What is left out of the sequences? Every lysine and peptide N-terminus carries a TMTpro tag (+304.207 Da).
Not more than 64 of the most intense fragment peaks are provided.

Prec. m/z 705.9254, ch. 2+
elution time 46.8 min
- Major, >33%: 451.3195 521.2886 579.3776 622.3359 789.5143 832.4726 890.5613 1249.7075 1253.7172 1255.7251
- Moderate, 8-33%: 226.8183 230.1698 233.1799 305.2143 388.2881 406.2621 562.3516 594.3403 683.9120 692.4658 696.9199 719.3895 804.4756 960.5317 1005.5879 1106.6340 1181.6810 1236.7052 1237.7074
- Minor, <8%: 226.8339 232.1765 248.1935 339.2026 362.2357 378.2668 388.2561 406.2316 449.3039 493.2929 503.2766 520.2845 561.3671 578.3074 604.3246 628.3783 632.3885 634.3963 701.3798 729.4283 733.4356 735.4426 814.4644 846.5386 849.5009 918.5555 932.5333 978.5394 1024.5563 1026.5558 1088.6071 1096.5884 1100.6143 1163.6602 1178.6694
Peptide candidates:
- TDTPIQK | 0.99
Molecular formula: C50[13C]14H109N11[15N]4O19
Precursor mass error: -0.9 ppm
Bond coverage: 6 of 6
Neutral mass: 1409.836 Da
Residues the ladder does not order: none
Explained peaks: [(305.2143, "cleaved tag"), (339.2026, "PIQ internal"), (378.2668, "a1"), (406.2621, "b1"), (451.3195, "y1"), (493.2929, "a2"), (503.2766, "b2-H2O"), (521.2886, "b2"), (561.3671, "y2-H2O"), (562.3516, "y2-NH3"), (579.3776, "y2"), (594.3403, "a3"), (604.3246, "b3-H2O"), (622.3359, "b3"), (692.4658, "y3"), (696.9199, "precursor-H2O²⁺"), (701.3798, "b4-H2O"), (719.3895, "b4"), (789.5143, "y4"), (804.4756, "a5"), (814.4644, "b5-H2O"), (832.4726, "b5"), (890.5613, "y5"), (932.5333, "a6"), (960.5317, "b6"), (1005.5879, "y6")]

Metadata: Digestion of the proteins employed trypsin. Mass spectrometer: Orbitrap Fusion Lumos.